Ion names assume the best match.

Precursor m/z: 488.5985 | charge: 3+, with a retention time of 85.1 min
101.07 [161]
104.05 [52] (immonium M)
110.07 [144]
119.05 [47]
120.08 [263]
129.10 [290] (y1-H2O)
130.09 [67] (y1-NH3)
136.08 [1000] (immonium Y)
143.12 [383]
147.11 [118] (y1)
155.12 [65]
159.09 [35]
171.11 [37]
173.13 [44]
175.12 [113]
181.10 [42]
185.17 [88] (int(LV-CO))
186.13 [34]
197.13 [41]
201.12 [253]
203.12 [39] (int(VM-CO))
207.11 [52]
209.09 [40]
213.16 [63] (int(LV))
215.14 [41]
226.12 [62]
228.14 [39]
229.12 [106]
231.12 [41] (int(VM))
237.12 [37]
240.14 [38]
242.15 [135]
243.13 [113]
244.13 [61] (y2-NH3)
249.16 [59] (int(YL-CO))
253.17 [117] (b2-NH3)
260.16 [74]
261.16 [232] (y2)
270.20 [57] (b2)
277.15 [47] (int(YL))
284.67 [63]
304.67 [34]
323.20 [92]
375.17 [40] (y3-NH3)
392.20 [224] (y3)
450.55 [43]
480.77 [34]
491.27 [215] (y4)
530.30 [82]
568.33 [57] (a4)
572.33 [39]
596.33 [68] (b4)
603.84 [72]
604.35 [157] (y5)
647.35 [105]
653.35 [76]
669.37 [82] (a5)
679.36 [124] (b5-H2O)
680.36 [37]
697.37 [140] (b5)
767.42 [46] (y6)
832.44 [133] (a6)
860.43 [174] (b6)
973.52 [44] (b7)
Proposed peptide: IRYYTYLVMNK, confident, 99%
Mods: none
Explained intensity: 55%
Backbone bonds with an ion: 8 of 10
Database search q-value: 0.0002
Species: Mus musculus
Observed mass: 1462.774 Da
Residues whose order the peaks leave open: I1-R2

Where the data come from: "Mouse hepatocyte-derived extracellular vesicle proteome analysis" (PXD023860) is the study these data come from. The sample was prepared from Mus musculus. Recorded for this sample: strain: AML12; material: extracellular vesicles from hepatocyte conditioned medium; genotype: wild type; medium: serum-free medium; time: 48 h conditioning; extract: ultracentrifugation EV pellet. Enzymatic digestion was performed using trypsin. Which instrument? Q Exactive.